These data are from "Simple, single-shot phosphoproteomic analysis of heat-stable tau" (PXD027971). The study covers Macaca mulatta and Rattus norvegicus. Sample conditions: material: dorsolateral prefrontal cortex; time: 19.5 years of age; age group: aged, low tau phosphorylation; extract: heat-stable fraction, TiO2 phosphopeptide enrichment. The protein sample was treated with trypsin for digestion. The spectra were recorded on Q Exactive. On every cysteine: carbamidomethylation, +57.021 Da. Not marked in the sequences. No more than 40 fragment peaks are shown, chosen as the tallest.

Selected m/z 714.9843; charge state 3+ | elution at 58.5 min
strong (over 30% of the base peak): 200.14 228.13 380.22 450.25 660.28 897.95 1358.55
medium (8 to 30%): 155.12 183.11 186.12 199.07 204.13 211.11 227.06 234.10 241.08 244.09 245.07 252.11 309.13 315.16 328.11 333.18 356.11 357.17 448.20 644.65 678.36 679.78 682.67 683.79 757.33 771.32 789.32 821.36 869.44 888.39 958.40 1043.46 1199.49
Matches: {"NLENEGKPEDEVEPDDEGK": "very high"}
Error: +3.5 ppm
Matched intensity: 60%
Backbone bonds with an ion: 9 of 18
Order not shown by the fragments: N1-L2, N4-K7, P8-E11, P14-D15, G18-K19
Ions assigned:
* 186.12 = y2-H2O
* 200.14 = a2
* 204.13 = y2
* 211.11 = b2-NH3
* 227.06 = internal-ED-H2O
* 228.13 = b2
* 244.09 = internal-EN
* 245.07 = internal-ED
* 315.16 = y3-H2O
* 328.11 = internal-PDD
* 333.18 = y3
* 357.17 = b3
* 448.20 = y4
* 660.28 = y6
* 679.78 = y12(2+)
* 771.32 = y7-H2O
* 789.32 = y7
* 888.39 = y8
* 958.40 = y17(2+)
* 1358.55 = y12